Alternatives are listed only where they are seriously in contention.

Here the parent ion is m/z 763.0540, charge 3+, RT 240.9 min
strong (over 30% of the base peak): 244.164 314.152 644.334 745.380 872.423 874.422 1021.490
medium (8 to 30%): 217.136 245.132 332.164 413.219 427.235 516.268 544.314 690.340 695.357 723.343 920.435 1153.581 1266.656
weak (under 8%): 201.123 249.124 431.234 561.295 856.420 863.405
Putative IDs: {"MLSIVPLMN(-17.03)GGGLFETGAGGSAPK": "35%"}
Peak assignments: 745.380 (y(9)), 1021.490 (y(11)), 874.422 (y(10)), 644.334 (y(8)), 244.164 (y(2)), 872.423 (y(19)^2+), 314.152 (b(3)-H2O), 427.235 (b(4)-H2O), 217.136 (a(2)), 332.164 (b(3)), 1153.581 (b(12)), 1266.656 (b(13)), 245.132 (b(2)), 544.314 (b(5)), 856.420 (y(10)-H2O), 863.405 (y(19)-H2O^2+), 201.123 (int LS)

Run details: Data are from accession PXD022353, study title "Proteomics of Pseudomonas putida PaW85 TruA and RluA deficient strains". The sample comes from Pseudomonas putida KT2440. Experimental condition: strain: PaW85 (KT2440 isogenic); material: whole cells; genotype: truA deletion; medium: M9 glucose + casamino acids; time: mid-log phase. Protein digestion was performed with trypsin. Measured on LTQ Orbitrap XL.